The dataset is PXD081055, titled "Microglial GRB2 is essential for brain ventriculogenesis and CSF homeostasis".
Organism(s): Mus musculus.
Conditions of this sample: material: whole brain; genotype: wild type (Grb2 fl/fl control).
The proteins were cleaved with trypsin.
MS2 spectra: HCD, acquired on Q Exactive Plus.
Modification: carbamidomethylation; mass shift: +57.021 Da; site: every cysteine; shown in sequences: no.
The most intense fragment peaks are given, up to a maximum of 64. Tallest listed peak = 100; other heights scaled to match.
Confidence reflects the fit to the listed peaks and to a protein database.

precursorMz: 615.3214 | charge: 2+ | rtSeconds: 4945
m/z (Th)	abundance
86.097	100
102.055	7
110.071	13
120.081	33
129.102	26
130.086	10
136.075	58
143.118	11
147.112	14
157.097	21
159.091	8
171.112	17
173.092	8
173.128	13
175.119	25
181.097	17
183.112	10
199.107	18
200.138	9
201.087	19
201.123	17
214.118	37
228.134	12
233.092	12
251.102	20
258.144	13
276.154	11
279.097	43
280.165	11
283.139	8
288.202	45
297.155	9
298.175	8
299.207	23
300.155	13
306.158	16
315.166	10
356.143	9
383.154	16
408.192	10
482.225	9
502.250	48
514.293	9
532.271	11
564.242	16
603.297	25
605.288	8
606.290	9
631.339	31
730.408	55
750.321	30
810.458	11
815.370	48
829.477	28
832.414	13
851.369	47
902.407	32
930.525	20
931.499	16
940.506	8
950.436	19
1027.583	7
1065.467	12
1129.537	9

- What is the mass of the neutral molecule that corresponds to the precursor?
  First m/z − 1.00728, then × 2: 1228.628 Da.

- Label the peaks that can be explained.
  m/z 175.119: y1+
m/z 288.202: y2+
m/z 532.271: y4+
m/z 631.339: y5+
m/z 730.408: y6+
m/z 829.477: y7+
m/z 930.525: y8+
m/z 1027.583: y9+
m/z 514.293: y9++
m/z 383.154: b4-H2O+
m/z 482.225: b5-H2O+
m/z 280.165: int PTV-H2O
m/z 298.175: int PTV
m/z 86.097: imm(L/I)
m/z 102.055: imm(E)

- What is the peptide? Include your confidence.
  DSPTVVVEDLR
Certainty: near certain
Also possible: none close

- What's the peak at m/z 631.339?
  m/z: 631.339 | Ion: y5+ | Description: the last 5 residues (VEDLR), charge 1+

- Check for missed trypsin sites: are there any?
  The peptide contains none.

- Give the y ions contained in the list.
  y1, y2, y4, y5, y6, y7, y8 and y9.